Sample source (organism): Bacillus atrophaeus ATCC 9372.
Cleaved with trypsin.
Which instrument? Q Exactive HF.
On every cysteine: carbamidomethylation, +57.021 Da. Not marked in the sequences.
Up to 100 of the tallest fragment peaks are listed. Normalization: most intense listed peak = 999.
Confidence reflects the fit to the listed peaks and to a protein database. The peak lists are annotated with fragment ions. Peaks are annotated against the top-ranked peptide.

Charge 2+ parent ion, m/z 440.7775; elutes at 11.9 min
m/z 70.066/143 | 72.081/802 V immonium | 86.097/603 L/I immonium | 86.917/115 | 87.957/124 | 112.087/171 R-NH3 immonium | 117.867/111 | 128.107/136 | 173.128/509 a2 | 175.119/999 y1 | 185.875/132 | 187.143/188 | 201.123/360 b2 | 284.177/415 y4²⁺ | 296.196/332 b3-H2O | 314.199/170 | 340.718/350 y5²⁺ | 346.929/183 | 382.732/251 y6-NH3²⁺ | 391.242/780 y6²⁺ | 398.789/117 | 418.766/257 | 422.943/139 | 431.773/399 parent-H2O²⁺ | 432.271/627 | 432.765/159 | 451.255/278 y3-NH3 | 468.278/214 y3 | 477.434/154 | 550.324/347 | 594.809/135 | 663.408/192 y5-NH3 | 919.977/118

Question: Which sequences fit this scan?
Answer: VTIVHRR [0.99]

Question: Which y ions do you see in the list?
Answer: y1, y3, y4, y5 and y6.

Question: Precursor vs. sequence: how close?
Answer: The theoretical value, m/z 440.7774, yields a relative error of +0.2 ppm.

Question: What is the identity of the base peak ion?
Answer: m/z 175.119 = y1; the last residue (R), charge 1+.

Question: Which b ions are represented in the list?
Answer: b2.